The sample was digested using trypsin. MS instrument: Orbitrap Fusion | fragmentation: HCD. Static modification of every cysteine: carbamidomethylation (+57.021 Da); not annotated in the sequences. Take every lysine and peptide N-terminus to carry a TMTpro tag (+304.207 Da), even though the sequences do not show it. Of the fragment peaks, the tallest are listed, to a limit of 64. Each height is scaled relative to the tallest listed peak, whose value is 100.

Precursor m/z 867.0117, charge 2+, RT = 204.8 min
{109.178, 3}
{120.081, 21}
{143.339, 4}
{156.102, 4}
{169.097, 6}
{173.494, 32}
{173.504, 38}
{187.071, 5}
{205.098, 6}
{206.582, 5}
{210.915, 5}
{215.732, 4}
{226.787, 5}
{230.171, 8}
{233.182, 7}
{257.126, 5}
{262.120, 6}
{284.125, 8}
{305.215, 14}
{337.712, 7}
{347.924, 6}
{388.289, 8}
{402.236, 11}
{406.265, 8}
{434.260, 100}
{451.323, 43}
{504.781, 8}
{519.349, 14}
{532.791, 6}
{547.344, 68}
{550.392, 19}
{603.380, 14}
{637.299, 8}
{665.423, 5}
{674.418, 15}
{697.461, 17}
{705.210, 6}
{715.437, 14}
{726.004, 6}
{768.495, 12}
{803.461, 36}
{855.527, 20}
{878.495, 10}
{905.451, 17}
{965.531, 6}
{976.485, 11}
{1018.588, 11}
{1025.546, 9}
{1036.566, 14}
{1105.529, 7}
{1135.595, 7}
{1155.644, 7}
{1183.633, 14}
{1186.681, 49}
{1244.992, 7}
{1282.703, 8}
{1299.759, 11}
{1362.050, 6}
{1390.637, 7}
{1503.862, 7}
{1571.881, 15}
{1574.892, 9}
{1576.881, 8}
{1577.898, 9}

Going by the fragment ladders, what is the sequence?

Precursor m/z 867.0117 at 2+ works out to 1732.009 Da neutral mass.

y ladder as read from the C-terminus, with water plus a proton (19.018) as the base:
y1 451.323: +432.305 = K(+304.21)
y2 550.392: +99.069 = V
y3 697.461: +147.069 = F
y4 768.495: +71.034 = A
y5 855.527: +87.032 = S
y6 1018.588: +163.061 = Y
y8 1186.681: +168.093 = a gap consistent with A + P
y9 1299.759: +113.078 = L/I
Subtracting the last y ion from MH+: 433.26 = E with the terminal +304.21

b series, read from the N-terminus, beginning at a proton (1.007):
b1 434.260: +433.253 = E with the terminal +304.21
b2 547.344: +113.084 = L/I
b4 715.437: +168.093 = a gap consistent with A + P
b5 878.495: +163.058 = Y
b6 965.531: +87.036 = S
b7 1036.566: +71.035 = A
b8 1183.633: +147.067 = F
b9 1282.703: +99.070 = V
Last b ion to MH+ minus water: 432.30 = K(+304.21)

These steps get as far as EL[168.093]YSAFVK, leaving the gaps open. Each L may be isoleucine.

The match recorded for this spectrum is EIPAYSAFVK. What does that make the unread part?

168.093: PA, 168.090 by calculation
Its calculated mass is 1732.006 Da, and the precursor gives 1732.009.

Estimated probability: 0.99
Fragment assignments: b1 at 434.260, b2 at 547.344, y8 at 1186.681, y1 at 451.323, Imm-F at 120.081, y5 at 855.527, y2 at 550.392, y3 at 697.461, intact tag at 305.215, b8 at 1183.633, a2 at 519.349, b4 at 715.437, b7 at 1036.566, y4 at 768.495, y6 at 1018.588, y9 at 1299.759, b5 at 878.495, a1 at 406.265, b9 at 1282.703, internal PAYSAF at 637.299, a8 at 1155.644, b6 at 965.531, internal PA at 169.097
Apparently also in the isolation window: GLGAAEFGGAAGEVEAPGETFAQR (3+, m/z 866.10): b4 at 603.380, b5 at 674.418, b6 at 803.461, y8 at 905.451, y9 at 976.485, y10 at 1105.529